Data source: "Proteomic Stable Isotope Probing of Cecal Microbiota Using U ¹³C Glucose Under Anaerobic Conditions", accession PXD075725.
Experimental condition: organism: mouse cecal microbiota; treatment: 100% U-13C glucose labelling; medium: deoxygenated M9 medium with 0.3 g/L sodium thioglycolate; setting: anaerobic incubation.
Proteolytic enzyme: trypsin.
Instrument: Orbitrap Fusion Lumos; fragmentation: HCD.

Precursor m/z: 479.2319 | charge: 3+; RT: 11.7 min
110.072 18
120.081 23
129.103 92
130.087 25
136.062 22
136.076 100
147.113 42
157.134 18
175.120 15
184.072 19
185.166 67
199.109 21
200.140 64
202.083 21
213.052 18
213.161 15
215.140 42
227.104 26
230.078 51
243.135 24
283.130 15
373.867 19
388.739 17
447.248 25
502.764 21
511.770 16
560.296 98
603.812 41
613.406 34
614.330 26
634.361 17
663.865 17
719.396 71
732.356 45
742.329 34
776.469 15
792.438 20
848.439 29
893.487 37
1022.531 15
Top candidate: NDSPETASRPFSK
Confidence: 99%
Next best: none found
Modified residues: none
Monoisotopic mass: 1434.6739 Da
Error: -0.0 ppm
Bond coverage: 6 of 12
Precursor neutral mass: 1434.674 Da
Labelled peaks:
Imm-F: 120.081
y1-H2O: 129.103
y1-NH3: 130.087
y1: 147.113
a2: 202.083
b2-NH3: 213.052
b2: 230.078
y10+++: 373.867
y8++: 447.248
y9-H2O++: 502.764
y9++: 511.770
y10++: 560.296
y11++: 603.812
y7: 792.438
y8: 893.487
y9: 1022.531